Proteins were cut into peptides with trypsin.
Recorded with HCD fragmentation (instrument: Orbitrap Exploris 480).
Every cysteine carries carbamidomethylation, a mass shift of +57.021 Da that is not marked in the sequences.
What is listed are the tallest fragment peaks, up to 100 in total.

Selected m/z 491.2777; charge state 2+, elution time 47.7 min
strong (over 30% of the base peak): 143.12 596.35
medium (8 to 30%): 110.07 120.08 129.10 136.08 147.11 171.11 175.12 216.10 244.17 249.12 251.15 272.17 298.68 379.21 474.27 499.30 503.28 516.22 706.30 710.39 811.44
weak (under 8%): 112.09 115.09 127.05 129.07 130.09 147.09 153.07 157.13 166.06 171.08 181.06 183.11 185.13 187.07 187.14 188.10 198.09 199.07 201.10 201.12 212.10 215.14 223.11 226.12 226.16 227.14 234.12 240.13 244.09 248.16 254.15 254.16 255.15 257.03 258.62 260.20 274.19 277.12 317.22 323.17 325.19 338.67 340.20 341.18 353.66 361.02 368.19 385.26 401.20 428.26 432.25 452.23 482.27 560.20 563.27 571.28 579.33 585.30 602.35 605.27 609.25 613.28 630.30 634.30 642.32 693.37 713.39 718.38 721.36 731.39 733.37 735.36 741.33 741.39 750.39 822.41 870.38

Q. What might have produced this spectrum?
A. GLTNPNIPR
ID confidence: 99%
Other possibilities: nothing close

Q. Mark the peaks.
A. 112.09 is Imm-R-NH3 | 143.12 is a2 | 171.11 is b2 | 175.12 is y1 | 187.14 is internal-LT-CO | 188.10 is internal-TN-CO | 198.09 is internal-TN-H2O | 212.10 is internal-NP | 215.14 is internal-LT | 216.10 is internal-TN | 244.17 is a3 | 254.15 is b3-H2O | 254.16 is y2-H2O | 255.15 is y2-NH3 | 272.17 is y2 | 298.68 is y5++ | 325.19 is internal-PNI | 368.19 is b4-H2O | 385.26 is y3 | 482.27 is p-H2O++ | 499.30 is y4 | 579.33 is y5-NH3 | 596.35 is y5 | 811.44 is y7